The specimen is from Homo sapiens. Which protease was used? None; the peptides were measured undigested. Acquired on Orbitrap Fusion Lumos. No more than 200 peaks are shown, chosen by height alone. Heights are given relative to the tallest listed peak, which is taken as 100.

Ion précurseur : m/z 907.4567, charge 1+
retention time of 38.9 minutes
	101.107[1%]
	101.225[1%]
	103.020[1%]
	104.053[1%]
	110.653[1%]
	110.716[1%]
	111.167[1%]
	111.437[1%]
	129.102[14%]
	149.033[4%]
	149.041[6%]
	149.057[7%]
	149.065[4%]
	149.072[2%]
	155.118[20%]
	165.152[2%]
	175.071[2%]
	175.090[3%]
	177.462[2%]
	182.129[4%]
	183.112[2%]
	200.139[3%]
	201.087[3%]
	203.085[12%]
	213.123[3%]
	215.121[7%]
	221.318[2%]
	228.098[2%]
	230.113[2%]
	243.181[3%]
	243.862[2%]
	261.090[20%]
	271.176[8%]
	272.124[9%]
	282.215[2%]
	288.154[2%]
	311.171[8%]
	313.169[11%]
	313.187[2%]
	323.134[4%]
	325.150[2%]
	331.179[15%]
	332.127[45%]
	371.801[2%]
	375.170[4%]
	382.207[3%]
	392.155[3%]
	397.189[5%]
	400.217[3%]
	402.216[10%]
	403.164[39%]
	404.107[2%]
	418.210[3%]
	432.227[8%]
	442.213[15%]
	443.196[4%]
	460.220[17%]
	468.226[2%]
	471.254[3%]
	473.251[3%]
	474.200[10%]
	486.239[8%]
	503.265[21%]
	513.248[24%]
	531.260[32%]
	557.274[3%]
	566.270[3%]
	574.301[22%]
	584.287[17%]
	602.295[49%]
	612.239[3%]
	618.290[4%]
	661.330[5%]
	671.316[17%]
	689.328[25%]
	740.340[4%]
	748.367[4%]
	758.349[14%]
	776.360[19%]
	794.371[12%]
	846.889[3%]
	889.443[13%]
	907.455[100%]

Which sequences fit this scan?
{"KAMEAASSL": "very strong, 99%"}

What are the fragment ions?
200.139 = b2, 331.179 = b3, 460.220 = b4, 531.260 = b5, 602.295 = b6, 689.328 = b7, 776.360 = b8, 288.154 = y3-H2O, 442.213 = b4-H2O, 443.196 = b4-NH3, 513.248 = b5-H2O, 584.287 = b6-H2O, 671.316 = b7-H2O, 758.349 = b8-H2O, 101.107 = a1, 432.227 = a4, 503.265 = a5, 574.301 = a6, 661.330 = a7, 748.367 = a8, 889.443 = precursor-H2O, 907.455 = precursor, 230.113 = internal AAS, 272.124 = internal EAA, 332.127 = internal AME, 403.164 = internal AMEA, 104.053 = Imm-M